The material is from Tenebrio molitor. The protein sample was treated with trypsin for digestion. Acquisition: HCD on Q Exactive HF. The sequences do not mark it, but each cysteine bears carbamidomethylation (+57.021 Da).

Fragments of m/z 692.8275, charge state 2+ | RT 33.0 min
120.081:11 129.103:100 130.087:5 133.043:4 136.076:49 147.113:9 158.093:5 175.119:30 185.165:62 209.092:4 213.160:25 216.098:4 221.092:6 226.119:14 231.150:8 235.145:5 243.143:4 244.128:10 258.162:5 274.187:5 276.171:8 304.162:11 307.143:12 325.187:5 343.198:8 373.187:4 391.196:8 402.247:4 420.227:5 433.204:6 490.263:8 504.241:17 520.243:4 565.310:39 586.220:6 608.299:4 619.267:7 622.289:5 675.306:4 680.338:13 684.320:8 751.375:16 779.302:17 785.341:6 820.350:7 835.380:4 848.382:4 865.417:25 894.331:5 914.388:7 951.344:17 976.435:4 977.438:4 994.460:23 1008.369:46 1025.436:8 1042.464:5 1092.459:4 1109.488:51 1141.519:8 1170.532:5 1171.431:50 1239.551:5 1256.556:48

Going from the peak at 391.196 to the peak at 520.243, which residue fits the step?
A residue mass of 129.043, that of glutamate (E), matches the observed gap of 129.047.

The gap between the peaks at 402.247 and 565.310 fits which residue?
Observed 163.063, residue mass 163.063, matched to tyrosine (Y).

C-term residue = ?
Arginine, written R.

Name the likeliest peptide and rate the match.
KFDENADYQVR
Confidence: 99%

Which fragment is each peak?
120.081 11 Imm-F
129.103 100 ?
130.087 5 ?
133.043 4 ?
136.076 49 Imm-Y
147.113 9 ?
158.093 5 y1-NH3
175.119 30 y1
185.165 62 ?
209.092 4 ?
213.160 25 ?
216.098 4 ?
221.092 6 ?
226.119 14 ?
231.150 8 ?
235.145 5 ?
243.143 4 ?
244.128 10 ?
258.162 5 b2-H2O
274.187 5 y2
276.171 8 b2
304.162 11 ?
307.143 12 ?
325.187 5 ?
343.198 8 ?
373.187 4 b3-H2O
391.196 8 b3
402.247 4 y3
420.227 5 ?
433.204 6 ?
490.263 8 ?
504.241 17 ?
520.243 4 b4
565.310 39 y4
586.220 6 ?
608.299 4 ?
619.267 7 ?
622.289 5 ?
675.306 4 ?
680.338 13 y5
684.320 8 p-NH3++
751.375 16 y6
779.302 17 ?
785.341 6 ?
820.350 7 b7
835.380 4 ?
848.382 4 ?
865.417 25 y7
894.331 5 ?
914.388 7 ?
951.344 17 ?
976.435 4 ?
977.438 4 y8-NH3
994.460 23 y8
1008.369 46 ?
1025.436 8 ?
1042.464 5 ?
1092.459 4 y9-NH3
1109.488 51 y9
1141.519 8 ?
1170.532 5 ?
1171.431 50 ?
1239.551 5 ?
1256.556 48 y10

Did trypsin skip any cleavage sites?
Missed cleavage count: 1; located after K1.

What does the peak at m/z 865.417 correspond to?
m/z 865.417 is due to y7, that is, the last 7 residues (NADYQVR), charge 1+.

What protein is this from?
GH18 domain-containing protein (GEV33_010561, A0A8J6HD61), residues 263 to 273.